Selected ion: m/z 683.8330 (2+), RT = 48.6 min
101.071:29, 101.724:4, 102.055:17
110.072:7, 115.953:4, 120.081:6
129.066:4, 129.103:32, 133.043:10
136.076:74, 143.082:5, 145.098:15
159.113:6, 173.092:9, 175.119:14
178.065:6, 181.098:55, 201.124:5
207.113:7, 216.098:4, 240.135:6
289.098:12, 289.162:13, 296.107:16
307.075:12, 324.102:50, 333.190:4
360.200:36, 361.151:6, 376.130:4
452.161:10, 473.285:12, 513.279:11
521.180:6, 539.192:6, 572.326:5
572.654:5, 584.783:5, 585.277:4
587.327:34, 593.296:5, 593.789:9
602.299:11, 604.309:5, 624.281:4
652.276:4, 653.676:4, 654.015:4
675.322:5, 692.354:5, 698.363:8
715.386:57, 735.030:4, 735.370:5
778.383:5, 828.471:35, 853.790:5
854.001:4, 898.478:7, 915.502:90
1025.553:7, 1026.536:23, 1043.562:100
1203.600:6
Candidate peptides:
1) YC[Carbamidomethyl]QSLQNIANR	confident
Molecular formula: C56H91N19O19S | Calculated mass: 1365.6459 Da | Precursor mass error: +4.0 ppm | Matched intensity: 73% | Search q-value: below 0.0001 | Neutral mass: 1365.651 Da
Fragment matches: 1043.562 -> y9 | 915.502 -> y8 | 136.076 -> Imm-Y | 715.386 -> y6 | 324.102 -> b2 | 360.200 -> y3 | 828.471 -> y7 | 587.327 -> y5 | 101.071 -> Imm-Q | 1026.536 -> y9-NH3 | 296.107 -> a2 | 175.119 -> y1 | 289.162 -> y2 | 289.098 -> internal C[Carbamidomethyl]Q | 473.285 -> y4 | 513.279 -> y9-H2O^2+ | 602.299 -> y10^2+ | 133.043 -> Imm-C(cam) | 452.161 -> b3 | 593.789 -> y10-NH3^2+ | 698.363 -> y6-NH3 | 1025.553 -> y9-H2O | 898.478 -> y8-NH3 | 539.192 -> b4 | 521.180 -> b4-H2O | 1203.600 -> y10 | 593.296 -> y10-H2O^2+ | 201.124 -> internal SL | 675.322 -> precursor-NH3^2+ | 376.130 -> internal C[Carbamidomethyl]QS | 624.281 -> a5 | 216.098 -> internal QS | 652.276 -> b5

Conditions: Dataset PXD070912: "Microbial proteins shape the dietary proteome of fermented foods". Sample conditions: material: tempeh; extract: SDS lysate, S-Trap tryptic peptides. Protein digestion was performed with trypsin. Instrument = Orbitrap Exploris 480; fragmentation = HCD.